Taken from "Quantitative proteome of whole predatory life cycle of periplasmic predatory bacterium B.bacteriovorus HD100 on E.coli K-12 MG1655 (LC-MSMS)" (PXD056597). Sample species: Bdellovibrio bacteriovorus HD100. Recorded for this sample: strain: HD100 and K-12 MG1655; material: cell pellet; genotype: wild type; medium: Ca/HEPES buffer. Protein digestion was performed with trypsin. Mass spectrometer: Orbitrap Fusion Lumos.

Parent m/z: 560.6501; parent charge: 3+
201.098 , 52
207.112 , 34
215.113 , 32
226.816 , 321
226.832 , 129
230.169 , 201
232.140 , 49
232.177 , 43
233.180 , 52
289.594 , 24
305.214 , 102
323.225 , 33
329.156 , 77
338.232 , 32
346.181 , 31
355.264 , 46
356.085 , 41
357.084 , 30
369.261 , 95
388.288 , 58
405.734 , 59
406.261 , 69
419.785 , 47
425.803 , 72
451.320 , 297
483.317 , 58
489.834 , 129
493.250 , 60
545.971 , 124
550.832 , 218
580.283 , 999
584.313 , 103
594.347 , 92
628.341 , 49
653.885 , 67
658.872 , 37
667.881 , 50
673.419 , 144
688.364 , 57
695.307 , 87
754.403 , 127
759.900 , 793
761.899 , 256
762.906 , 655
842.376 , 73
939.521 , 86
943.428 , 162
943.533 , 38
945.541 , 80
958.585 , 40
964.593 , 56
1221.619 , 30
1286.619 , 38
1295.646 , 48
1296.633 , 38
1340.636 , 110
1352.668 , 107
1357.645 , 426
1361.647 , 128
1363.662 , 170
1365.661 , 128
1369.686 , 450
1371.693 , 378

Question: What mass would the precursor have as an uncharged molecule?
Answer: The m/z less the proton mass (1.00728), all multiplied by 3, is 1678.928 Da.

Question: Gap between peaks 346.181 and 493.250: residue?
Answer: The gap is 147.069, which matches phenylalanine (F), residue mass 147.068.

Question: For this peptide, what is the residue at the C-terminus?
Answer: Arginine (R).

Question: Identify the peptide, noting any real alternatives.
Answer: [TMTpro]-K[TMTpro]TFDSFNGR
Confidence in the match: high

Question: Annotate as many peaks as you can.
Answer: 215.113 y2-NH3 | 232.140 y2 | 305.214 cleaved tag | 329.156 y3-NH3 | 346.181 y3 | 369.261 b1^2 | 419.785 b2^2 | 493.250 y4 | 550.832 b4^2 | 580.283 y5 | 594.347 b5^2 | 658.872 b6-H2O^2 | 667.881 b6^2 | 695.307 y6 | 842.376 y7 | 943.428 y8

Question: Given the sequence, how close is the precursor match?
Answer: Theory gives m/z 560.6502; the error is then -0.2 ppm.

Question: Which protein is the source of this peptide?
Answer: Dihydrofolate reductase (folA, Q6MID1), residues 46 to 54.

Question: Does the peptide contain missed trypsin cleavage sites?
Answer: missed=1; after K1.

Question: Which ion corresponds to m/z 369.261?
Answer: The ion b1^2 accounts for m/z 369.261: the first residue (K), charge 2+.